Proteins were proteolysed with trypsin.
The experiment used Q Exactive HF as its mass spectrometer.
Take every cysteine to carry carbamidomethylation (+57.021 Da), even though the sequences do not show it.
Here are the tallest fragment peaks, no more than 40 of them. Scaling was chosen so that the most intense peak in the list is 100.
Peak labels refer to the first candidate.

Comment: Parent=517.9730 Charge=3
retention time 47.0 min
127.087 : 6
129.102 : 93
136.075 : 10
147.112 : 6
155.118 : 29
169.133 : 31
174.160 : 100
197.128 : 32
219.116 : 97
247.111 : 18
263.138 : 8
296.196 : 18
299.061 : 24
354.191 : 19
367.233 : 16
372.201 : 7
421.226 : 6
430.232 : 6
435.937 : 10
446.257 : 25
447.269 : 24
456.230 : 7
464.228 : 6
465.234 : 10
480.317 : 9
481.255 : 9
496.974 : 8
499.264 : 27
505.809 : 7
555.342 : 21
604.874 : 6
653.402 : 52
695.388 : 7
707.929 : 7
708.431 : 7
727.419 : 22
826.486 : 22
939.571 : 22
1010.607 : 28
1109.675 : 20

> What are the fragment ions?
147.112 [y1 +K], 727.419 [y7], 826.486 [y8 +V], 939.571 [y9 +L], 1010.607 [y10 +A], 505.809 [y10++], 1109.675 [y11 +V], 555.342 [y11++], 604.874 [y12++ +V], 653.402 [y13++ +P], 435.937 [y13+++], 247.111 [b2 +M(+15.99)V], 129.102 [y1-H2O], 219.116 [a2], 296.196 [internal VPV], 367.233 [internal PVVA], 480.317 [internal PVVAL]

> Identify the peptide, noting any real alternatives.
M(+15.99)VPVVALVGRPNVGK, 0.99